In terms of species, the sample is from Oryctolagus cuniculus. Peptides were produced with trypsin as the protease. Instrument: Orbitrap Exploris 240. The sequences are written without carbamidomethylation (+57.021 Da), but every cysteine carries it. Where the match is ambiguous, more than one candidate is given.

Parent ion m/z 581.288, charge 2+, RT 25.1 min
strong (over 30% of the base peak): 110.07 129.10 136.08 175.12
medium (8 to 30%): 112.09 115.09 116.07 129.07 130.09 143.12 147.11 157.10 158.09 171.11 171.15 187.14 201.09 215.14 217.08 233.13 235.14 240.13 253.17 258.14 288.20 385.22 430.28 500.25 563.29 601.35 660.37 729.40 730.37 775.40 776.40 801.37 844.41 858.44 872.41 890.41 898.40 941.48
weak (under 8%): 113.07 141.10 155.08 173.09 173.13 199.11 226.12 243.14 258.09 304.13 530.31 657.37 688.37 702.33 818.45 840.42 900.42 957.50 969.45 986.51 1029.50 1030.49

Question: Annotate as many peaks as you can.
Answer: 112.09 is imm R-NH3 | 129.10 is a2 | 157.10 is b2 | 158.09 is y1-NH3 | 175.12 is y1 | 240.13 is b3-CH4SO | 304.13 is b3 | 530.31 is y4 | 601.35 is y5 | 729.40 is y6 | 858.44 is y7 | 941.48 is y8-CH4SO | 969.45 is b9-H2O

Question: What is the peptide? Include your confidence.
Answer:
1. GVM[+15.9949]EQANLQR: 0.99
Probably mixed in: LRDDTEAAIR [z=2] - 288.20 is y2 | 385.22 is b3 | 430.28 is y4 | 500.25 is b4 | 660.37 is y6 | 801.37 is b7 | 872.41 is b8